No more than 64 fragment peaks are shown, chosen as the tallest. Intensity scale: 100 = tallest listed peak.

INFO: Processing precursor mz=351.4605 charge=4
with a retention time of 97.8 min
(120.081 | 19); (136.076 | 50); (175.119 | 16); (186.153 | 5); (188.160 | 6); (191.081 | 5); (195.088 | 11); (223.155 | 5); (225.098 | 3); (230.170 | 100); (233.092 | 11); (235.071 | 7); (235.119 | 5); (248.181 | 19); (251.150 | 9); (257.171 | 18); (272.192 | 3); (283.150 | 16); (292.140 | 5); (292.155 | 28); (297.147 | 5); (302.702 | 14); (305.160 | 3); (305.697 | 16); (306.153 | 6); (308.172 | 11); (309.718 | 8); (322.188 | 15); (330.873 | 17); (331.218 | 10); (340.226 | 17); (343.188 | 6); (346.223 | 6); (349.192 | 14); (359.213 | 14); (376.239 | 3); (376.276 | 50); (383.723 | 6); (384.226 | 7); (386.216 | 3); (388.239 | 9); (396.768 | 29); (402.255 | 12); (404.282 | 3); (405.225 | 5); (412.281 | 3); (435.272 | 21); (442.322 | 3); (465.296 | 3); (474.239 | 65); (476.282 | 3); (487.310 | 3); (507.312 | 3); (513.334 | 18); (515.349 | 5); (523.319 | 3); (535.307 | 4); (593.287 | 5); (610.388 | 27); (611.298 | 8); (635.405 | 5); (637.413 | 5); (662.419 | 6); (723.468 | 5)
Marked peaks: immonium F = 120.081 | whole tag = 230.170 | b3-H2O(2+) = 297.147 | b3(2+) = 306.153 | a1 = 331.218 | y3(2+) = 340.226 | b6(3+) = 343.188 | b1 = 359.213 | y1 = 376.276 | y4(2+) = 396.768 | y5(2+) = 465.296 | b2 = 474.239 | y2-NH3 = 515.349 | b3-H2O = 593.287 | b3 = 611.298 | y3-NH3 = 662.419
Putative IDs:
  [+229.1629]-EDHLFRK[+229.1629], 99%
Modified residues: a TMT 6/10/11-plex tag on the N-terminus and a TMT 6/10/11-plex tag on K7; Chemical formula: C58[13C]8H105N15[15N]2O16; Calculated mass: 1401.8134 Da; Bond coverage: 5 of 6; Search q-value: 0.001; Source protein: HLA class II histocompatibility antigen, DR alpha chain (HLA-DRA, P01903); Organism: Homo sapiens; Measured neutral mass: 1401.813 Da; Order not fixed by the main ion series: F5-R6

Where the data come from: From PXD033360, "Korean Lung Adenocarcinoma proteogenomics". The sample under study is from Homo sapiens. Recorded for this sample: material: lung tissue; clinical group: never-smoker lung adenocarcinoma without EGFR or ALK alteration; extract: tryptic peptides, high-pH reversed-phase fraction, global proteome; fraction: 21. The digesting enzyme was trypsin. Instrument used: Q Exactive. Fragmentation used: HCD.